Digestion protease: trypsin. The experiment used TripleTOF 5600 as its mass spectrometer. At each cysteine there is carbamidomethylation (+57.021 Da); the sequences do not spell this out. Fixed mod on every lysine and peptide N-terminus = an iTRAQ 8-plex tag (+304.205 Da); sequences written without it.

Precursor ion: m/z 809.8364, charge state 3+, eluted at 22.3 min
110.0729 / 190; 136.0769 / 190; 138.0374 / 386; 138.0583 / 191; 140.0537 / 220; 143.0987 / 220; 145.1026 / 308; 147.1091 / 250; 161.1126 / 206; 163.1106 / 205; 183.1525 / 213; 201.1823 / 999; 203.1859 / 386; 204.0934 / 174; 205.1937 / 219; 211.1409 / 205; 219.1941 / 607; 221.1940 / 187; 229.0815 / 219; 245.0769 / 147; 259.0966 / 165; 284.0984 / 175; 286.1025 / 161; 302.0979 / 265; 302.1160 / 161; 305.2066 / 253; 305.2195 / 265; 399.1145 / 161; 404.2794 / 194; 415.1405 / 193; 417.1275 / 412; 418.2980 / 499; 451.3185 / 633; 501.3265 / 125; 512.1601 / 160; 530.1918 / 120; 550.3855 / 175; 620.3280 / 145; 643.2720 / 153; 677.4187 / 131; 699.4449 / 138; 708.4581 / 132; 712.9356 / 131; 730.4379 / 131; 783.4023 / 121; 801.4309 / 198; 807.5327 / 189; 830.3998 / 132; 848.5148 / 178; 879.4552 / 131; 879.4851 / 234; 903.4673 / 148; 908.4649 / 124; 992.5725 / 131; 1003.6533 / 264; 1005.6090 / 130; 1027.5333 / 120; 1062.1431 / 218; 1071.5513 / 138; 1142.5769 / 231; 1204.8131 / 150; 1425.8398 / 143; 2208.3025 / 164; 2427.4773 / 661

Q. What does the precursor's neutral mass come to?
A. 2426.487 Da, obtained as 3 × (m/z − 1.00728).

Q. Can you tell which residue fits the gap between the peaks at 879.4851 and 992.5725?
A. The difference is 113.0874, which corresponds to leucine or isoleucine (L/I), residue mass 113.0841.

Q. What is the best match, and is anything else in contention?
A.
#1 ITASSDLKPVVGSIK - confident

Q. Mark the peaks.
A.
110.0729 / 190 ?; 136.0769 / 190 ?; 138.0374 / 386 ?; 138.0583 / 191 ?; 140.0537 / 220 ?; 143.0987 / 220 ?; 145.1026 / 308 ?; 147.1091 / 250 ?; 161.1126 / 206 ?; 163.1106 / 205 ?; 183.1525 / 213 ?; 201.1823 / 999 ?; 203.1859 / 386 ?; 204.0934 / 174 ?; 205.1937 / 219 ?; 211.1409 / 205 ?; 219.1941 / 607 ?; 221.1940 / 187 ?; 229.0815 / 219 ?; 245.0769 / 147 ?; 259.0966 / 165 ?; 284.0984 / 175 ?; 286.1025 / 161 ?; 302.0979 / 265 ?; 302.1160 / 161 ?; 305.2066 / 253 ?; 305.2195 / 265 ?; 399.1145 / 161 ?; 404.2794 / 194 ?; 415.1405 / 193 ?; 417.1275 / 412 ?; 418.2980 / 499 b1; 451.3185 / 633 y1; 501.3265 / 125 b2-H2O; 512.1601 / 160 ?; 530.1918 / 120 ?; 550.3855 / 175 ?; 620.3280 / 145 ?; 643.2720 / 153 ?; 677.4187 / 131 b4; 699.4449 / 138 ?; 708.4581 / 132 y4; 712.9356 / 131 b8++; 730.4379 / 131 ?; 783.4023 / 121 ?; 801.4309 / 198 ?; 807.5327 / 189 y5; 830.3998 / 132 ?; 848.5148 / 178 ?; 879.4552 / 131 ?; 879.4851 / 234 b6; 903.4673 / 148 ?; 908.4649 / 124 ?; 992.5725 / 131 b7; 1003.6533 / 264 y7; 1005.6090 / 130 y14++; 1027.5333 / 120 ?; 1062.1431 / 218 ?; 1071.5513 / 138 ?; 1142.5769 / 231 ?; 1204.8131 / 150 ?; 1425.8398 / 143 ?; 2208.3025 / 164 ?; 2427.4773 / 661 ?

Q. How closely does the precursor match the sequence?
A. The calculated m/z equals 809.8365; accordingly, the error equals -0.1 ppm.

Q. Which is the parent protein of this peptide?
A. Pectinesterase (Ahy_A05g025042, A0A445D7V0), residues 438 to 452.

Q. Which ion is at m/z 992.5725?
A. m/z 992.5725 is identified as b7, representing the first 7 residues (ITASSDL), charge 1+.

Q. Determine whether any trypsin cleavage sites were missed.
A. No.